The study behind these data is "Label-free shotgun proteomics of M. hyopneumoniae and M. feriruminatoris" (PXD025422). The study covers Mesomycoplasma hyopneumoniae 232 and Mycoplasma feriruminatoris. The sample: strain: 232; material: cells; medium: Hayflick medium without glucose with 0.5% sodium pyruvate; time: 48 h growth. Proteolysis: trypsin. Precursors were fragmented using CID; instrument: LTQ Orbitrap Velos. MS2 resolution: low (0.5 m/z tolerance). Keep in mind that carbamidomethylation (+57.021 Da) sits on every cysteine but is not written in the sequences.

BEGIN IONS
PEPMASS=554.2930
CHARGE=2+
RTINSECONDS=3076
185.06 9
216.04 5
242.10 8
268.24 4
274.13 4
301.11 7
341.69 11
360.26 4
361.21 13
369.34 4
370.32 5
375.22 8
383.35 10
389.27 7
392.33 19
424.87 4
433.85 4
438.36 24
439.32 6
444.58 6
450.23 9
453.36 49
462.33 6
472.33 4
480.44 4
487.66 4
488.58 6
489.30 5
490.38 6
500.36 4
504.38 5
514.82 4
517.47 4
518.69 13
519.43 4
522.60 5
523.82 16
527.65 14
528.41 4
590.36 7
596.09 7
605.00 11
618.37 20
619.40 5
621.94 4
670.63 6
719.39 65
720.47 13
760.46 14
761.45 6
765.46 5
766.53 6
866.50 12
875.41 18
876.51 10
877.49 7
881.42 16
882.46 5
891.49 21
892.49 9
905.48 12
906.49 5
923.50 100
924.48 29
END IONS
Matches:
1. AIGFTNETVR 0.99
Mods: none | Theoretical neutral mass: 1106.5720 Da | Bond coverage: 7 of 9 | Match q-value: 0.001 | Species: Mesomycoplasma hyopneumoniae | Observed mass: 1106.571 Da
Annotated peaks: b2 = 185.06, b3 = 242.10, y2 = 274.13, y6^2 = 360.26, a4 = 361.21, y3 = 375.22, b4 = 389.27, y7^2 = 433.85, y8-H2O^2 = 453.36, b5-H2O = 472.33, b5 = 490.38, y4 = 504.38, y5 = 618.37, y5+i = 619.40, y6 = 719.39, y6+i = 720.47, y7 = 866.50, y8-H2O or a9 = 905.48, y8 = 923.50, y8+i = 924.48